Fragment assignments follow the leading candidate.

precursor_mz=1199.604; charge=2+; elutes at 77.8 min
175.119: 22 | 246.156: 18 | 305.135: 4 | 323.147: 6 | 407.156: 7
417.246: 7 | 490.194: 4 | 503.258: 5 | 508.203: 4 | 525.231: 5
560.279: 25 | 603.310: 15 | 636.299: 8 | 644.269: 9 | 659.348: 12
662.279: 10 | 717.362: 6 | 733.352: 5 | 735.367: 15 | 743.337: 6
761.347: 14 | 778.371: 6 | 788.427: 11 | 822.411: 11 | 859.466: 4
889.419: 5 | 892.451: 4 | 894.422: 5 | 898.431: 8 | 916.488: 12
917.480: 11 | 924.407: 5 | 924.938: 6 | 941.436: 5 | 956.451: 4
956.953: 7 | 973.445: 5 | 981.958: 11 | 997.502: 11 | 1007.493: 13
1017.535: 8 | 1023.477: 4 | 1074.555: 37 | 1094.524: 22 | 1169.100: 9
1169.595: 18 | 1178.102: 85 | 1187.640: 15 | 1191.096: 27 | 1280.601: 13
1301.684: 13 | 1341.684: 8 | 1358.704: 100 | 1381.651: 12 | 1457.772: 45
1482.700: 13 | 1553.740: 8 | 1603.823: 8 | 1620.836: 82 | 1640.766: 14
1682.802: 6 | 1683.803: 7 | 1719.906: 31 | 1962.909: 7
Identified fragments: 1358.704 -> y14, 1620.836 -> y16, 1457.772 -> y15, 1074.555 -> y11, 1719.906 -> y17, 1191.096 -> precursor-NH3 2+, 175.119 -> y1, 603.310 -> y5, 1187.640 -> y12, 761.347 -> b7-NH3, 1301.684 -> y13, 916.488 -> y9, 788.427 -> y7, 662.279 -> b6-NH3, 1341.684 -> y14-NH3, 1017.535 -> y10, 1603.823 -> y16-NH3, 407.156 -> b4, 417.246 -> y3, 778.371 -> b7, 924.407 -> b8-NH3, 733.352 -> b14-NH3 2+, 941.436 -> b8, 490.194 -> b5-H2O, 508.203 -> b5, 1023.477 -> b9-NH3, 859.466 -> y8
Best match: YGGETK[+43.0058]VYVGNLGTGAGKGELER
Est. probability: 90%
Modified residues: carbamylation on K6
Elemental formula: C103H164N30O36
Protein's organism: Homo sapiens
Neutral mass: 2397.193 Da

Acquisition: The sample is from Homo sapiens. UV crosslinking (600 mJ/cm2), lysis, biotinylated 90-mer DNA probe capture of target RNA on streptavidin beads, tryptic digestion; nanoLC C18 120 min gradient on Q Exactive HF, top-20 DDA; Proteome Discoverer 2.2. Conditions of this sample: strain: SH-SY5Y; material: cells; genotype: stably expressing Tau minigene; treatment: GAPDH mRNA probe pull-down (control); extract: RNA antisense purification after UV crosslinking. Peptides were produced with trypsin as the protease. How were the spectra acquired? On Q Exactive HF, using HCD.